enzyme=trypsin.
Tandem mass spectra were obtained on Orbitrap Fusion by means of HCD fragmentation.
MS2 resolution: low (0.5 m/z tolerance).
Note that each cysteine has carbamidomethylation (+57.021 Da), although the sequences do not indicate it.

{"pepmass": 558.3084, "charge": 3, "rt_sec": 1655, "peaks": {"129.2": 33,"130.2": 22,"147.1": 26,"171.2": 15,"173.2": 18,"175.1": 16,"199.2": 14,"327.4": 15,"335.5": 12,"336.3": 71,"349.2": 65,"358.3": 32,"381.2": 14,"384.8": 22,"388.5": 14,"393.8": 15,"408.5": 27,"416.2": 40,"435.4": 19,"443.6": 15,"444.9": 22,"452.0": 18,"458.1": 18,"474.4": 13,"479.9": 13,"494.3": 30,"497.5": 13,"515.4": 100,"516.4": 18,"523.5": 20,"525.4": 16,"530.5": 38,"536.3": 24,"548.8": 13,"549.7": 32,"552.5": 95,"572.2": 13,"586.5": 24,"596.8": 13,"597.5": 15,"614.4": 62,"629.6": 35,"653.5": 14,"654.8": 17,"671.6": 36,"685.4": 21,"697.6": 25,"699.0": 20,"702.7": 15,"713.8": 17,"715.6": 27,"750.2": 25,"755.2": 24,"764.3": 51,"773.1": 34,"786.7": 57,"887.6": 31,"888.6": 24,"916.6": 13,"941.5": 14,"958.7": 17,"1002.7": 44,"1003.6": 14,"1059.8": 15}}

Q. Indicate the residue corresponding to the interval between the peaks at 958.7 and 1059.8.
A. A difference of 101.1 is observed; it matches threonine (T), residue mass 101.0.

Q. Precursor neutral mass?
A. Neutral mass: 1671.903 Da; formula: (m/z − 1.00728) × 3.

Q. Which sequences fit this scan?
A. RMGAVVTATDVRPATK
Chance of being right: 0.99

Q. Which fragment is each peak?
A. 147.1: y1; 671.6: y6; 336.3: y6^2; 958.7: y9; 479.9: y9^2; 1059.8: y10; 530.5: y10^2; 173.2: b3^2; 515.4: b5; 614.4: b6; 715.6: b7; 358.3: b7^2; 1002.7: b10; 713.8: b14^2; 764.3: b15^2; 653.5: y6-H2O; 755.2: b15-H2O^2; 129.2: a1 or y1-H2O; 393.8: b8^2 or y7^2; 416.2: y4 or b4; 435.4: b9-H2O^2 or y8-H2O^2; 629.6: y12^2 or b12^2; 786.7: y7 or b8; 887.6: y8 or b9; 552.5: precursor-H2O^3; 516.4: b5 isotope; 1003.6: b10 isotope

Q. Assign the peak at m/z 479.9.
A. m/z 479.9 is due to y9^2, that is, the last 9 residues (ATDVRPATK), charge 2+.

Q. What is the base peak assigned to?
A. m/z: 515.4 | Ion: b5 | Description: the first 5 residues (RMGAV), charge 1+